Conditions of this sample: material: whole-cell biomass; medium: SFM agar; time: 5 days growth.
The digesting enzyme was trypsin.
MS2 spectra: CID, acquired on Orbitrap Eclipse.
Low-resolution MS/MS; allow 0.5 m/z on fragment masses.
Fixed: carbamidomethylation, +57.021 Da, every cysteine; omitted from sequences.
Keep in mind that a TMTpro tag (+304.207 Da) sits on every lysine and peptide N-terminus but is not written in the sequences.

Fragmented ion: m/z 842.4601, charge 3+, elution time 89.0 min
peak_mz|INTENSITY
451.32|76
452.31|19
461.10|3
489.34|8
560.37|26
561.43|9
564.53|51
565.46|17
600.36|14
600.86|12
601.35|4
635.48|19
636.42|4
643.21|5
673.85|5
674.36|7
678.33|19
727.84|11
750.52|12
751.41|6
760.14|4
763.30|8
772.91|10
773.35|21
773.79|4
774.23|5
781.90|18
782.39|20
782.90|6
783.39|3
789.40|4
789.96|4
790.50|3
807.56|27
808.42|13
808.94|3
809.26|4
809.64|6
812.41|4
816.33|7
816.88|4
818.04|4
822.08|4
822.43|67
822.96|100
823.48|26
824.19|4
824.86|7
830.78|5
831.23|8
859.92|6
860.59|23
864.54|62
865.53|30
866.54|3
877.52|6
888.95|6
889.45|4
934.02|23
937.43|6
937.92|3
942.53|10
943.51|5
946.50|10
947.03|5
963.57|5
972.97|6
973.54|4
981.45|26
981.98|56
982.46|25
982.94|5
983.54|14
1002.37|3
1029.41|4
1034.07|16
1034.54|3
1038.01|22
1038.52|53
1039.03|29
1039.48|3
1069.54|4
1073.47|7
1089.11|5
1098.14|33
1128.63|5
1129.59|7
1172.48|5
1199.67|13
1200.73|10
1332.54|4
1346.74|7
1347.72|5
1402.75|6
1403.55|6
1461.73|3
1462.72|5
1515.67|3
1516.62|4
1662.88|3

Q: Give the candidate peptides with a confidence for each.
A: ALAPEGVDAAFDTVGGDALK
ID confidence: high

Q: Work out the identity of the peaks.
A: 451.32 = y1, 564.53 = y2, 635.48 = y3, 750.52 = y4, 807.56 = y5, 864.54 = y6, 963.57 = y7, 489.34 = b2, 560.37 = b3, 942.53 = b7, 1128.63 = b9, 1199.67 = b10, 600.36 = b10++, 1346.74 = b11, 1461.73 = b12, 782.39 = b13++, 981.98 = b18++, 1038.52 = b19++, 772.91 = b13-H2O++, 822.43 = b14-H2O++, 452.31 = y1 13C, 561.43 = b3 13C, 565.46 = y2 13C, 636.42 = y3 13C, 751.41 = y4 13C, 808.42 = y5 13C, 865.53 = y6 13C, 943.51 = b7 13C, 1200.73 = b10 13C, 1347.72 = b11 13C

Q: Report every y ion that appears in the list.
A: y1, y2, y3, y4, y5, y6 and y7.